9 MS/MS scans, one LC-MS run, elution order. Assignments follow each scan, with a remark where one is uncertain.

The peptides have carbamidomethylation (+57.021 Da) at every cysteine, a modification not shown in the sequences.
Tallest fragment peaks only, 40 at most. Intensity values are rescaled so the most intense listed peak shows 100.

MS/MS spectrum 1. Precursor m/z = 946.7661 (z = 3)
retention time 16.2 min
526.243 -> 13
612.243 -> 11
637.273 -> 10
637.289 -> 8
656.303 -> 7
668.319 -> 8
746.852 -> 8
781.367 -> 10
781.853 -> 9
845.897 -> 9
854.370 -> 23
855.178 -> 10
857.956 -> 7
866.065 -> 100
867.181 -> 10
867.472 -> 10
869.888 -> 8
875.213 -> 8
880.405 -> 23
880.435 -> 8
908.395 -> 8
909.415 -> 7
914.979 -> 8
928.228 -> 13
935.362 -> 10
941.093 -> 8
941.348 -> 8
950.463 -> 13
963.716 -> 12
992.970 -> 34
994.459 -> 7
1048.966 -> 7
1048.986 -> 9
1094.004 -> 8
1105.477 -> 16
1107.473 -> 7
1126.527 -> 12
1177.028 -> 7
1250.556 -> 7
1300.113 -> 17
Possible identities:
#1 LEPEGEAQPQAQPETKPEGT[Dehydrated]AM[Oxidation]QMSR (prob. 15%)
#2 LEPEGEAQPQAQPETKPEGTAM[Oxidation]QMS[Dehydrated]R (prob. 10%)
#3 LEPEGEAQPQAQPETKPE[Dehydrated]GTAM[Oxidation]QMSR (prob. 10%)
#4 LEPEGEAQPQAQPETKPE[Dehydrated]GTAMQM[Oxidation]SR (prob. 5%)
Same sequence; the site is what is uncertain.
Observed mass: 2837.276 Da
Matched peaks, taking the likeliest candidate:
y24³⁺: 866.065
y18²⁺: 992.970
y16²⁺: 880.405
y10: 1105.477
b5: 526.243
parent-NH3³⁺: 941.093
b6-H2O: 637.289
y22-NH3²⁺: 1177.028

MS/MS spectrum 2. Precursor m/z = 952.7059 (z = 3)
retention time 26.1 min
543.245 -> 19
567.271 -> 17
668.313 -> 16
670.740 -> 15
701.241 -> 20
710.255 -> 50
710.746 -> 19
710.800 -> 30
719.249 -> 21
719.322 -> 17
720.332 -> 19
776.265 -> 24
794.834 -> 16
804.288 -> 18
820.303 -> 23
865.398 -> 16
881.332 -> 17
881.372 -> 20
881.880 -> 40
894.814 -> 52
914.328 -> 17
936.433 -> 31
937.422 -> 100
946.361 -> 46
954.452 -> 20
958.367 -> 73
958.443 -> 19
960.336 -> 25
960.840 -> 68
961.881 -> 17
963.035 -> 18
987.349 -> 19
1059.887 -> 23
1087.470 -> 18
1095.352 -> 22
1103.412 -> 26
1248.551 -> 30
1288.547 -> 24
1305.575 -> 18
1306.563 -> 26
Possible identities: no reliable match
Observed mass: 2855.096 Da

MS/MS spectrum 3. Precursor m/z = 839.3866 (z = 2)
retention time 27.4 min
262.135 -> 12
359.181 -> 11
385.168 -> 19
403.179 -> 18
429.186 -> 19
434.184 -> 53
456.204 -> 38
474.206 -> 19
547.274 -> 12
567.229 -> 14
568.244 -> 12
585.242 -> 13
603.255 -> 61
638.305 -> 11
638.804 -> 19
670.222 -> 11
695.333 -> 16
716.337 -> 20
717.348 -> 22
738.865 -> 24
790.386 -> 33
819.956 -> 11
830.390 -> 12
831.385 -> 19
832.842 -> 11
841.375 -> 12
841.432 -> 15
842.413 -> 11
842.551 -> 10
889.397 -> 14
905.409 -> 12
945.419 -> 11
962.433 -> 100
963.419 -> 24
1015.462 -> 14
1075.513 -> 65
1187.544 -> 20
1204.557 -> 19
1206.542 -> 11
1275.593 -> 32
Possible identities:
#1 DSSLAELGDDKLGDDK (prob. 99%)
Formula: C68H112N18O31; Bonds covered: 9 of 15; Observed mass: 1676.759 Da; Termini: one end was not made by the enzyme
Matched peaks:
y9: 962.433
y10: 1075.513
b6: 603.255
y4: 434.184
b5-H2O: 456.204
y7: 790.386
y12: 1275.593
b7: 716.337
y11-NH3: 1187.544
b4-H2O: 385.168
y11: 1204.557
b4: 403.179
b6-H2O: 585.242
y5: 547.274
y2: 262.135
parent-H2O²⁺: 830.390
y8: 905.409
y12²⁺: 638.305
y9-NH3: 945.419

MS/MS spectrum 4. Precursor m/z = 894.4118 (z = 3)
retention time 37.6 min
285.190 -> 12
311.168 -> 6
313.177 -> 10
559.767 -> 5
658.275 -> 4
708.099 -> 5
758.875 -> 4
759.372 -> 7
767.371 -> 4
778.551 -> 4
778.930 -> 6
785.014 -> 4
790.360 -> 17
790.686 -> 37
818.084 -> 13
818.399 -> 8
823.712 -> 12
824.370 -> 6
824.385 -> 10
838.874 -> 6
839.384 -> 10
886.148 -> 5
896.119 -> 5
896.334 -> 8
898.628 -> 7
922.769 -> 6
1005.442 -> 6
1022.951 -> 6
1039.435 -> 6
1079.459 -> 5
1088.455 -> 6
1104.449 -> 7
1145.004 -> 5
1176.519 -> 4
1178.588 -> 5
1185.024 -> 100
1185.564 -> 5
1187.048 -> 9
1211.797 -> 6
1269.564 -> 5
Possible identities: none found
Observed mass: 2680.214 Da

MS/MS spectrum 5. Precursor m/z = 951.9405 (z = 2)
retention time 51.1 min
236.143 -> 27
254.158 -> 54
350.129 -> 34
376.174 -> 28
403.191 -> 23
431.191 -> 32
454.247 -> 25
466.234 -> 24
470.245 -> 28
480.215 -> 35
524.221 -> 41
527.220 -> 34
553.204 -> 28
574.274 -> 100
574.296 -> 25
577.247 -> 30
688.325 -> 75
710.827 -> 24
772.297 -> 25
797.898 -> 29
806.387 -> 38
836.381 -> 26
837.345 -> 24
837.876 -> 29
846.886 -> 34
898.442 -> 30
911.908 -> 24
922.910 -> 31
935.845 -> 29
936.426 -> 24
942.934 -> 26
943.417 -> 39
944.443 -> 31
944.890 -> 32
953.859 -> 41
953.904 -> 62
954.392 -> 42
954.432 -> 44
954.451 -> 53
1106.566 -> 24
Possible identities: unknown
Observed mass: 1901.866 Da

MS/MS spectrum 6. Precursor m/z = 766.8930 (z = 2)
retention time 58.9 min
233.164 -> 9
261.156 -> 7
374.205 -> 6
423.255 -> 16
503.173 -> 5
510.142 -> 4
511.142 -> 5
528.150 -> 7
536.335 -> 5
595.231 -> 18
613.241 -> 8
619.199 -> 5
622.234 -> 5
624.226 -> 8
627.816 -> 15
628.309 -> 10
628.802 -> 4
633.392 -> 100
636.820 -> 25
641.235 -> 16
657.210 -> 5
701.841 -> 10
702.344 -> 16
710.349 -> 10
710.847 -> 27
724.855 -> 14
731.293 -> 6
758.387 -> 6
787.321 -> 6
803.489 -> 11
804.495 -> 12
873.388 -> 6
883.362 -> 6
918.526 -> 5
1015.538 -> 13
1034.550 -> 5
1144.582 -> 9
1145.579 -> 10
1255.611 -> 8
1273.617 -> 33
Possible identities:
#1 LFQED[Dehydrated]DGIPLYLK (prob. 85%)
Formula: C73H109N15O21; Bonds covered: 11 of 12; Observed mass: 1531.771 Da
Matched peaks:
y5: 633.392
b11: 1273.617
y11²⁺: 636.820
y12-NH3²⁺ iso1: 702.344
y3: 423.255
y11-H2O²⁺: 627.816
y9: 1015.538
y7: 803.489
y12-NH3²⁺: 701.841
y10 iso1: 1145.579
y11-NH3²⁺: 628.309
y12²⁺: 710.349
a2: 233.164
y10: 1144.582
b11-H2O: 1255.611
b2: 261.156
parent-NH3²⁺: 758.387
PLY internal: 374.205
b8-NH3: 883.362
b7: 787.321
y4: 536.335
y8: 918.526

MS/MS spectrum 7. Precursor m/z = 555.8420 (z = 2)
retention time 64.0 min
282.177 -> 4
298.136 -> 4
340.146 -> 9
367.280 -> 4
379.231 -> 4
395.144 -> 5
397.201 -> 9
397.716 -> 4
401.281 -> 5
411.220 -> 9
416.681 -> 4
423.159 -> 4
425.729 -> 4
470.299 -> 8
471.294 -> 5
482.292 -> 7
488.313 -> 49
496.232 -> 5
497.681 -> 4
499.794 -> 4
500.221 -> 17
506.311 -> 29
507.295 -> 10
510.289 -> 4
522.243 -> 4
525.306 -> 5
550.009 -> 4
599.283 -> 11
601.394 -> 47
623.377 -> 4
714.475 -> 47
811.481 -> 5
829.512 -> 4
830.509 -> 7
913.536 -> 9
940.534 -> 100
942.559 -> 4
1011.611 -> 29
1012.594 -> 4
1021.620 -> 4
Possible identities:
#1 VVT[Dehydrated]DLISLIR (prob. 65%)
#2 VVTD[Dehydrated]LISLIR (prob. 20%)
Same sequence; the site is what is uncertain.
Observed mass: 1109.669 Da
Matched peaks, taking the likeliest candidate:
y4: 488.313
y5: 601.394
y6: 714.475
y9: 1011.611
y9²⁺: 506.311
VT[Dehydrated]DL internal: 411.220
b4: 397.201
y4-H2O: 470.299
a5: 482.292
y3: 401.281
y7-H2O: 811.481
y4-NH3: 471.294
y7: 829.512
b5: 510.289
b6: 623.377
VT[Dehydrated]D internal: 298.136
b3: 282.177

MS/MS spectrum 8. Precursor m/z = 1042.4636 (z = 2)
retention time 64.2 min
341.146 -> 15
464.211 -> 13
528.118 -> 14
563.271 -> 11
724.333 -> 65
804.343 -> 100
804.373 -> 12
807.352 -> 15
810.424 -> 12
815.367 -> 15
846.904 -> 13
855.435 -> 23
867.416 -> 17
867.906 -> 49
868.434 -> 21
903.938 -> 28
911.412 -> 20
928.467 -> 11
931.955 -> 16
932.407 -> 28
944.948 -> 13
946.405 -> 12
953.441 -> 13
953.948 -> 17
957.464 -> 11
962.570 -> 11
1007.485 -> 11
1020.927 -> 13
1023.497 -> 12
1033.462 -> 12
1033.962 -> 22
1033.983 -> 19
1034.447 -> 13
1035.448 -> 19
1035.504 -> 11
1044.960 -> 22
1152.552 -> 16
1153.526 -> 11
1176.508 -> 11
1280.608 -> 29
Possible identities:
#1 NIDHMLWLEQPENIATC (prob. 75%)
Observed mass: 2082.913 Da
Matched peaks:
y7: 804.343
b6: 724.333
b10: 1280.608
y8: 932.407
parent-NH3²⁺: 1033.962
b16²⁺ iso1: 953.948
b14²⁺: 867.416
b9: 1152.552
y4: 464.211
b16-NH3²⁺: 944.948
b16²⁺: 953.441
parent-H2O²⁺: 1033.462
b8: 1023.497

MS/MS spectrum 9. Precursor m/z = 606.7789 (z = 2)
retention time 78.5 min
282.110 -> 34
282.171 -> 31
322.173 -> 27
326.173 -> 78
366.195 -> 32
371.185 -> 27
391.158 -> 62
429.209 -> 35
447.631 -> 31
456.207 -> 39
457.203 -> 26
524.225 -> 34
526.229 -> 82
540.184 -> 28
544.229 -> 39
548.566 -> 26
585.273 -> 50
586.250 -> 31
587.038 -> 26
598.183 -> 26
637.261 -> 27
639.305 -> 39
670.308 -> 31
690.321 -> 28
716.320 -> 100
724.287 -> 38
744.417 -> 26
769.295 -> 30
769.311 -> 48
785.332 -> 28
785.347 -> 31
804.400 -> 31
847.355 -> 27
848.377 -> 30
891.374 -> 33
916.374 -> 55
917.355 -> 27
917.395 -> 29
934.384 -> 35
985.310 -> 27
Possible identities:
#1 FNEPLDMSLF (prob. 70%)
Observed mass: 1211.543 Da
Matched peaks:
b6: 716.320
b3: 391.158
b8-H2O: 916.374
b8: 934.384
y3: 366.195
y7-H2O: 804.400
b8-NH3: 917.355
b7: 847.355
PLDM internal: 457.203

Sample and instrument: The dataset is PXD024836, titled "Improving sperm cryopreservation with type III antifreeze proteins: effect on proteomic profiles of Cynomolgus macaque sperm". The sample: organism: Macaca fascicularis; material: sperm. The proteins were cleaved with trypsin. The instrument in this experiment was timsTOF Pro.